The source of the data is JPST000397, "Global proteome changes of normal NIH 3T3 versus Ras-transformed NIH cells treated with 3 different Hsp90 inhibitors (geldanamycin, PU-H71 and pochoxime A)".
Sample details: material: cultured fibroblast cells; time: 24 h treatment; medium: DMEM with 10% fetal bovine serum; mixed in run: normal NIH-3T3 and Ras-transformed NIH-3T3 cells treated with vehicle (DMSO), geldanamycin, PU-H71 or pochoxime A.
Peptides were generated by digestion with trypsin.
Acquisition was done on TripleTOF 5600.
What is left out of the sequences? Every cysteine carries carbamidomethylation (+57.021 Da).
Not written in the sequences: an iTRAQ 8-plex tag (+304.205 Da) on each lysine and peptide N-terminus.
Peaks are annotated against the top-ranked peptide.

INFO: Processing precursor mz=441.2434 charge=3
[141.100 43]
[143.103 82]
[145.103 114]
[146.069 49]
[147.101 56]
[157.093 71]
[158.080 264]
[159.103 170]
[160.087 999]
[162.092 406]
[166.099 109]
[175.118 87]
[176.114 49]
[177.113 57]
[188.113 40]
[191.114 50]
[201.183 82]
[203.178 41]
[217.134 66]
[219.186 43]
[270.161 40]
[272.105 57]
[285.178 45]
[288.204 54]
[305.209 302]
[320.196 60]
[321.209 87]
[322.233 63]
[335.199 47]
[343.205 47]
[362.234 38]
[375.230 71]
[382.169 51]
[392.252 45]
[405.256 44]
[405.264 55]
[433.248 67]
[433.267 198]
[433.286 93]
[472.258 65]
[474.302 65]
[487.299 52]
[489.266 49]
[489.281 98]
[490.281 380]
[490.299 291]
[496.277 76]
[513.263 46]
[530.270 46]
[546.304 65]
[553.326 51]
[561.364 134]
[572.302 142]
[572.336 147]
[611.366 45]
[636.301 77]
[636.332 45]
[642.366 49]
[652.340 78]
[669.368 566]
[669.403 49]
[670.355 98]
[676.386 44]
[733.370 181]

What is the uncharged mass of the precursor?
First m/z − 1.00728, then × 3: 1320.708 Da.

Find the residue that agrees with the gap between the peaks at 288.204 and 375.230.
A gap of 87.026 fits serine (S), residue mass 87.032.

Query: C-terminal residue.
R, that is, arginine.

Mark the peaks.
175.118 → y1
288.204 → y2
375.230 → y3
489.281 → y4
636.301 → y5
733.370 → y6
433.267 → b1
490.299 → b2
472.258 → y4-NH3
669.368 → y6-CH4SO
572.336 → b3-NH3
561.364 → a3

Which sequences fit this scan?
QGVPM[+15.9949]NSLR
Match confidence: high

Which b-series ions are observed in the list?
b1 and b2.

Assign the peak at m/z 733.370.
The peak at m/z 733.370 is the ion y6, which here means the last 6 residues (PMNSLR), charge 1+.

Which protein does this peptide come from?
Small ubiquitin-related modifier 1 (Sumo1, P63166), residues 55 to 63.